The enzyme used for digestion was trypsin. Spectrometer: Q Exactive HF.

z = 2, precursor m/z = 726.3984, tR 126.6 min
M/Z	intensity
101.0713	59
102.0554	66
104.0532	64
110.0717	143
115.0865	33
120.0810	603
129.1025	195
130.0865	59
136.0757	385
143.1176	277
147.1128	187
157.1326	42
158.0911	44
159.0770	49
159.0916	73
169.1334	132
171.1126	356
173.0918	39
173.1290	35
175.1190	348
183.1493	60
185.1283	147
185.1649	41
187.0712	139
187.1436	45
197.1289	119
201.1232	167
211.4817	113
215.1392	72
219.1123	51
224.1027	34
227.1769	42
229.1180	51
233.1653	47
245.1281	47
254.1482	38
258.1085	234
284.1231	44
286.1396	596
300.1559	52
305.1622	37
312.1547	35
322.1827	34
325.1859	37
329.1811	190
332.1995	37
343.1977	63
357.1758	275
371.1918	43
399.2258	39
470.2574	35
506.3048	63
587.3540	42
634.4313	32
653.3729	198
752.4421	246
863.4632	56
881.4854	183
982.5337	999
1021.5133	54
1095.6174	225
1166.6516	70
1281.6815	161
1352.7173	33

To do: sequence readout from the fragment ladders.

Converting the precursor at m/z 726.3984 (2+) to neutral mass gives 1450.782 Da.

Beginning at water plus a proton (19.018), read the y ions from the C-terminus:
y1 175.1190: +156.1012 = R
y2 322.1827: +147.0637 = F
y4 506.3048: +184.1221 = maybe A + L/I; order not shown
y5 653.3729: +147.0681 = F
y6 752.4421: +99.0692 = V
y7 881.4854: +129.0433 = E
y8 982.5337: +101.0483 = T
y9 1095.6174: +113.0837 = L/I
y10 1166.6516: +71.0342 = A
y11 1281.6815: +115.0299 = D
y12 1352.7173: +71.0358 = A
From the last y ion to the intact peptide (MH+): 99.07 = V

Take a proton (1.007) as the start and read the b series from the N-terminus:
b2 171.1126: +170.1053 = maybe A + V, or G + L/I; order not shown
b3 286.1396: +115.0270 = D
b4 357.1758: +71.0362 = A
b5 470.2574: +113.0816 = L/I

Combined: VADALTEVF{184.1221}FR. These steps give only the mass of each gap. L stands for leucine or isoleucine, which have the same mass.

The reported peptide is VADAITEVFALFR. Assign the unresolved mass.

The gap of 184.1221 is AL, calculated 184.121.
Its calculated mass is 1450.782 Da, and the precursor gives 1450.782.

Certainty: very high, 99%
Fragment assignments: {"immonium E": 102.0554, "immonium F": 120.0810, "a2": 143.1176, "AI-28 internal": 157.1326, "y1-17": 158.0911, "AD-28 internal": 159.0770, "b2": 171.1126, "y1": 175.1190, "AI internal": 185.1283, "AD internal": 187.0712, "IT-28 internal": 187.1436, "IT-18 internal": 197.1289, "EV-28 internal": 201.1232, "IT internal": 215.1392, "FA internal": 219.1123, "EV internal": 229.1180, "ADA internal": 258.1085, "b3": 286.1396, "DAI internal": 300.1559, "y2-17": 305.1622, "y2": 322.1827, "a4": 329.1811, "b4": 357.1758, "ADAI internal": 371.1918, "b5": 470.2574, "y4": 506.3048, "y5": 653.3729, "y6": 752.4421, "y7": 881.4854, "y8": 982.5337, "y9": 1095.6174, "y10": 1166.6516, "y11": 1281.6815, "y12": 1352.7173}